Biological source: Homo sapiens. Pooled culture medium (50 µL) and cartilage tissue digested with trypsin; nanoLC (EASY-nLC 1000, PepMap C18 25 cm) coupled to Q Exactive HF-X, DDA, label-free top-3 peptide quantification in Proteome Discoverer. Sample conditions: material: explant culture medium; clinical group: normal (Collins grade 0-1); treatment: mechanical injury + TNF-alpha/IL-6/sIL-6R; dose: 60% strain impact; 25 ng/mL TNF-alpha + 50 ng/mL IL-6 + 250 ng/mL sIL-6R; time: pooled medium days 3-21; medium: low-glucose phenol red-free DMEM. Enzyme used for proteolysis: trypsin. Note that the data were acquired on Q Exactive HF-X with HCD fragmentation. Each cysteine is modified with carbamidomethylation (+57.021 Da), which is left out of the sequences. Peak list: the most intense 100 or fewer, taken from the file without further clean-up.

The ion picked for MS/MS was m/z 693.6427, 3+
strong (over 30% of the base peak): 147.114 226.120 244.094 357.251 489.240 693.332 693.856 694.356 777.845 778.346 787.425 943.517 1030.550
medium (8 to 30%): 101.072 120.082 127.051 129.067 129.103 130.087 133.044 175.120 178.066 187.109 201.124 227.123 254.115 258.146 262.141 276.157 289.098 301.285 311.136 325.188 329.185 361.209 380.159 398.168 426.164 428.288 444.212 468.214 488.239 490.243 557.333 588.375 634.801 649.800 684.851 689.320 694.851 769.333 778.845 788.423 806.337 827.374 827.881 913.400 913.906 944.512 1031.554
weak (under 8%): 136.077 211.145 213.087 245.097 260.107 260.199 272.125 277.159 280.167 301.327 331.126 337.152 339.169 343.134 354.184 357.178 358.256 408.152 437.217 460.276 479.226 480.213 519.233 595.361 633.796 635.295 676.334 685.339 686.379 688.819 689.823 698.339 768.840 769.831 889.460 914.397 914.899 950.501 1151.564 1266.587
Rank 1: D(-18.01)GVGDVCQDDFDADKVVDK [55%] or DGVGD(-18.01)VCQDDFDADKVVDK [25%]
Same sequence; the site is what is uncertain.
Observed mass: 2077.906 Da
Fragment annotation, taking the likeliest candidate:
- 226.120: a3
- 777.845: y13²⁺
- 778.346: y13²⁺ M+1
- 147.114: y1
- 254.115: b3
- 129.103: y1-H2O
- 262.141: y2
- 778.845: y13²⁺ M+2
- 689.320: y12-NH3²⁺
- 913.906: y16²⁺ M+1
- 361.209: y3
- 133.044: C(cam) immonium
- 426.164: b5
- 769.333: y13-NH3²⁺
- 311.136: b4
- 827.374: y14²⁺
- 130.087: y1-NH3
- 913.400: y16²⁺
- 398.168: a5
- 101.072: Q immonium
- 120.082: F immonium
- 227.123: a3 M+1
- 588.375: y5
- 827.881: y14²⁺ M+1
- 127.051: a2
- 689.823: y12-NH3²⁺ M+1
- 1266.587: y11
- 686.379: y6-NH3
- 688.819: y12-H2O²⁺
- 460.276: y4
- 889.460: y8
- 633.796: y11²⁺
- 1151.564: y10
- 769.831: y13-NH3²⁺ M+1
- 768.840: y13-H2O²⁺
- 272.125: int VGD
- 408.152: b5-H2O